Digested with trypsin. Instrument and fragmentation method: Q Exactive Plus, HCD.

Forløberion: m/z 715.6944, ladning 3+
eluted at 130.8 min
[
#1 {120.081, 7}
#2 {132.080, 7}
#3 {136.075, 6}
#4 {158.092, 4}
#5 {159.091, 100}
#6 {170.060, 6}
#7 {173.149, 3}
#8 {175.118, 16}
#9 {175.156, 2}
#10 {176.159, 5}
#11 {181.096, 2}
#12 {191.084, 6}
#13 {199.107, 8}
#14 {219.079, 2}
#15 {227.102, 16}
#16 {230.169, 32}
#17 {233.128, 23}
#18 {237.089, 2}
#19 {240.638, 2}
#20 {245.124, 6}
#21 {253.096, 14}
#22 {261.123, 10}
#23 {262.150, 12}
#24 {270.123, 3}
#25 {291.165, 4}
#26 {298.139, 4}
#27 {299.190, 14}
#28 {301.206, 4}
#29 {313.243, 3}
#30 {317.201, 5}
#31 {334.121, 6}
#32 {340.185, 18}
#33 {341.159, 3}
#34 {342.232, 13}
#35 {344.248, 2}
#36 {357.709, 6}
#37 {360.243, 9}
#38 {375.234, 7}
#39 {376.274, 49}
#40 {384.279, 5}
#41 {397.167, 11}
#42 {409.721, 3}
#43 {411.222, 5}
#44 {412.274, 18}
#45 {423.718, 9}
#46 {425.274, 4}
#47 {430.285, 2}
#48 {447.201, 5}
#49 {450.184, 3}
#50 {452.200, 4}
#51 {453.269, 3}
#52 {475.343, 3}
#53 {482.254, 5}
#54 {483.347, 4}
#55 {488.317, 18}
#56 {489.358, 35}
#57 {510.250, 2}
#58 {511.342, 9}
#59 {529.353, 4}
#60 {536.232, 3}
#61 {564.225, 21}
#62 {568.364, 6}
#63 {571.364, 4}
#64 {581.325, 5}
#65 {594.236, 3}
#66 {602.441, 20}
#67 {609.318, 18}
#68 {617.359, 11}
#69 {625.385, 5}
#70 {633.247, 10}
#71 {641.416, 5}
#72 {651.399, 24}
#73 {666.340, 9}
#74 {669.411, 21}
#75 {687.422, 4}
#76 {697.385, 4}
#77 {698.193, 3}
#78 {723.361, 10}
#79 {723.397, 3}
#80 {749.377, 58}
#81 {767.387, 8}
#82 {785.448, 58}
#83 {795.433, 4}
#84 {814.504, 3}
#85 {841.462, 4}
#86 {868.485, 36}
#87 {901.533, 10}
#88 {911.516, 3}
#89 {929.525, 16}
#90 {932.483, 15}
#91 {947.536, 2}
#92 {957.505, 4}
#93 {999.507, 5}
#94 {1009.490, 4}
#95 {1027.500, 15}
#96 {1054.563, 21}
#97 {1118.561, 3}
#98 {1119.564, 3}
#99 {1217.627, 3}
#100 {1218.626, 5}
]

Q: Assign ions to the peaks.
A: 159.091 (imm. W), 785.448 (y7), 749.377 (b5-H2O), 868.485 (y8-CH4SO), 230.169 (cleaved tag), 233.128 (internal-PY-CO), 669.411 (b5-H3PO4), 1054.563 (y9-CH4SO), 488.317 (y4), 340.185 (internal-PEL), 609.318 (b3), 412.274 (b2-H3PO4), 227.102 (internal-PE), 175.118 (y1), 929.525 (b7-H3PO4), 1027.500 (b7), 932.483 (y8), 262.150 (y2), 397.167 (b1), 617.359 (y5), 261.123 (internal-PY), 666.340 (b4), 511.342 (b3-H3PO4), 767.387 (b5), 199.107 (internal-TP), 375.234 (y3), 357.709 (y6 2+), 334.121 (internal-WM(ox)), 568.364 (b4-H3PO4), 245.124 (y2-NH3), 191.084 (internal-M(ox)A-CO), 136.075 (imm. Y), 482.254 (a2), 581.325 (a3), 447.201 (internal-PYW), 999.507 (a7), 411.222 (internal-APEL), 298.139 (internal-APE), 697.385 (y6-NH3), 158.092 (y1-NH3), 1009.490 (b7-H2O), 453.269 (internal-PELI), 1119.564 (y9 13C), 1217.627 (y10-CH4SO), 1118.561 (y9), 594.236 (internal-PYWM(ox)), 219.079 (internal-M(ox)A), 510.250 (b2), 181.096 (internal-TP-H2O)

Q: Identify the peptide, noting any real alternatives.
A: (tmt)-S(ph)LVGTPYWM(ox)APELISR (confidence 99%)

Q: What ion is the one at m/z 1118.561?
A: Peak at m/z 1118.561, assigned y9: the last 9 residues (WMAPELISR), charge 1+.